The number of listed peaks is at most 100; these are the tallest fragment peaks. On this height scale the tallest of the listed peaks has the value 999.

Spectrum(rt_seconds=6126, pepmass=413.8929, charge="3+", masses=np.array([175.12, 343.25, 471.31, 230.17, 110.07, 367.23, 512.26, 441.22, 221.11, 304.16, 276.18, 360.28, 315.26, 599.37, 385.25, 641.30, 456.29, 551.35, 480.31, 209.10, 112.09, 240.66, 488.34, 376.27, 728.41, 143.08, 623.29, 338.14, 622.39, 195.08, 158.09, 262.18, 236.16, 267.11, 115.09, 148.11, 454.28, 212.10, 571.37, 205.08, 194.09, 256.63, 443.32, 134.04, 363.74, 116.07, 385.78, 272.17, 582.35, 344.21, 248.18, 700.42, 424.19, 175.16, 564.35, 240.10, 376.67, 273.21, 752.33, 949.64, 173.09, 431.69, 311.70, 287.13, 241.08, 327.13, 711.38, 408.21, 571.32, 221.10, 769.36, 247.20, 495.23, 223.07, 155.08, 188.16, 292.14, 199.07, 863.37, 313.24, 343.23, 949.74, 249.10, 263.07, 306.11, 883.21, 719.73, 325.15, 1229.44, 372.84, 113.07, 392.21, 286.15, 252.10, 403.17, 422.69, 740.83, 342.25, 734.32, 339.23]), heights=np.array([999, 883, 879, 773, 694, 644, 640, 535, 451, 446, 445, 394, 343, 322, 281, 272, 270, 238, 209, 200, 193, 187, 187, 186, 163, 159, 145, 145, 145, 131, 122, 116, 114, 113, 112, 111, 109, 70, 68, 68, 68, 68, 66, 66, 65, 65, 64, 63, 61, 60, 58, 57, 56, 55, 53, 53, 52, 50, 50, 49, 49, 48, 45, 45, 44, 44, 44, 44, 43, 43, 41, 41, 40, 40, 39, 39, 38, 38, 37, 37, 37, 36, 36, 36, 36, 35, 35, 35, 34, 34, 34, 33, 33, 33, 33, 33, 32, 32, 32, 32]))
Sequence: [+229.1629]-LQQEAHER
Confidence in the match: almost certain
Modified residues: a TMT 6/10/11-plex tag on the N-terminus
Chemical formula: C49[13C]4H87N16[15N]O17
Error: -0.1 ppm
Explained intensity: 60%
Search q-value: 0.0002
Protein: Flagellar associated protein (CHLRE_03g171900v5, A0A2K3DX53)
Residues: 312-319
Neutral mass: 1238.657 Da
Ions assigned: H immonium = 110.07 | R-NH3 immonium = 112.09 | y1-NH3 = 158.09 | y1 = 175.12 | internal-AH = 209.10 | y3^2 = 221.11 | whole tag = 230.17 | internal-HE-H2O = 249.10 | y4^2 = 256.63 | internal-HE = 267.11 | y2-H2O = 286.15 | y2-NH3 = 287.13 | y2 = 304.16 | a1 = 315.26 | internal-EAH = 338.14 | b1 = 343.25 | y6-NH3^2 = 376.67 | p-NH3^3 = 408.21 | y3-NH3 = 424.19 | y3 = 441.22 | a2 = 443.32 | b2-NH3 = 454.28 | b2 = 471.31 | y4-NH3 = 495.23 | y4 = 512.26 | a3 = 571.37 | b3-NH3 = 582.35 | b3 = 599.37 | y5-H2O = 623.29 | y5 = 641.30 | a4 = 700.42 | b4-NH3 = 711.38 | b4 = 728.41 | y6-NH3 = 752.33 | y6 = 769.36

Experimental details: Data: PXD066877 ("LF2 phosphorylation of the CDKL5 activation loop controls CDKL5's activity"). Sample origin: Chlamydomonas reinhardtii. Peptides were generated by digestion with trypsin. Peptides were fragmented with HCD.